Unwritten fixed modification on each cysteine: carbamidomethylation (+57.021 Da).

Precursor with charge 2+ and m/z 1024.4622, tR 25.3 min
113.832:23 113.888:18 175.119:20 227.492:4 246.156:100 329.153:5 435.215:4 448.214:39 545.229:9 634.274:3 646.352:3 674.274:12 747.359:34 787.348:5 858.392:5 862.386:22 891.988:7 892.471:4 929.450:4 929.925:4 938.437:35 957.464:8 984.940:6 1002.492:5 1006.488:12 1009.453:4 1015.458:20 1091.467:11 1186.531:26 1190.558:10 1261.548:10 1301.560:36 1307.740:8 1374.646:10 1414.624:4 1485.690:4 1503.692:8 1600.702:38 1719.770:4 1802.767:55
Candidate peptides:
- GDRSEELAVNDDLADSDAR (high)
Modified residues: none | Elemental formula: C80H130N26O37 | Intensity explained: 82% | Bonds covered: 14 of 18 | Neutral mass: 2046.910 Da | Residues whose order the peaks leave open: G1-D2, S4-E5, N10-D11, S16-D17
Fragment annotation: 175.119 = y1 | 246.156 = y2 | 329.153 = b3 | 448.214 = y4 | 545.229 = b5 | 634.274 = y6 | 674.274 = b6 | 747.359 = y7 | 787.348 = b7 | 858.392 = b8 | 862.386 = y8 | 929.925 = y17-NH3^2 | 938.437 = y17^2 | 957.464 = b9 | 1015.458 = precursor-H2O^2 | 1091.467 = y10 | 1186.531 = b11 | 1261.548 = y12 | 1301.560 = b12 | 1374.646 = y13 | 1414.624 = b13 | 1485.690 = b14 | 1503.692 = y14 | 1600.702 = b15 | 1719.770 = y16 | 1802.767 = b17

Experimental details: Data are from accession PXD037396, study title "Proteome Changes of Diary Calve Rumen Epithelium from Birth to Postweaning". Sample: Bos taurus. Sample details: strain: Holstein; material: rumen epithelium. Protein cleavage by trypsin. Data were collected with HCD fragmentation on Q Exactive HF.